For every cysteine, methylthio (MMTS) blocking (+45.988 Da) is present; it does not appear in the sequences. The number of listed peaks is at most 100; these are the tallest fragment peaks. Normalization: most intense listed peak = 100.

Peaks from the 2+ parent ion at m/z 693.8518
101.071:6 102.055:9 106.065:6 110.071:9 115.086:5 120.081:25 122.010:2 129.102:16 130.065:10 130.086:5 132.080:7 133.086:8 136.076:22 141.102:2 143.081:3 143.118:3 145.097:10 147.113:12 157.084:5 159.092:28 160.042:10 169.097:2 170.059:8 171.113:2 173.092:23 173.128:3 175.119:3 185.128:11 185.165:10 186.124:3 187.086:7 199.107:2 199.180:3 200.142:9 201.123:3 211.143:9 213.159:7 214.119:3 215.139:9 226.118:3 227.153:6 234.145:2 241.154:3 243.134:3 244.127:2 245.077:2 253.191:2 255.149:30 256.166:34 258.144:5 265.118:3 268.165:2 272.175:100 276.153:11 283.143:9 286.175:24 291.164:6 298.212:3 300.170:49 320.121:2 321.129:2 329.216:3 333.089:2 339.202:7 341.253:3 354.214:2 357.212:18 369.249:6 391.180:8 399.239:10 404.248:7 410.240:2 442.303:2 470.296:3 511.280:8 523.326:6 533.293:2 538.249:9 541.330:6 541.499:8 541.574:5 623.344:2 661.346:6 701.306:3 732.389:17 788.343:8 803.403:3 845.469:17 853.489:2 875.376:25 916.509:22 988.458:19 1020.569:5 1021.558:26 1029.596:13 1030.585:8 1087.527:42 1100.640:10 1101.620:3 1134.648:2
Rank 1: WIVISSYFDEK
Match confidence: 99%
Modified residues: none | Molecular formula: C67H95N13O19 | Monoisotopic mass: 1385.6867 Da | Bond coverage: 9 of 10 | Species: Homo sapiens | Cleavage: one end was not made by the enzyme
Interpreted peaks: 102.055 (imm(E)) | 120.081 (imm(F)) | 129.102 (y1-H2O) | 130.086 (y1-NH3) | 136.076 (imm(Y)) | 147.113 (y1) | 159.092 (imm(W)) | 258.144 (y2-H2O) | 272.175 (a2) | 276.153 (y2) | 300.170 (b2) | 391.180 (y3) | 399.239 (b3) | 538.249 (y4) | 701.306 (y5) | 788.343 (y6) | 875.376 (y7) | 988.458 (y8) | 1087.527 (y9)

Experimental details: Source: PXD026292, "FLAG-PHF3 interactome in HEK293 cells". The sample was obtained from Homo sapiens. Experimental condition: strain: HEK293T; material: cells (anti-FLAG immunoprecipitate); time: 48 h after transfection; extract: glycine eluate, trypsin digest. The enzyme used for digestion was trypsin. The instrument was Q Exactive, and the fragmentation method was HCD.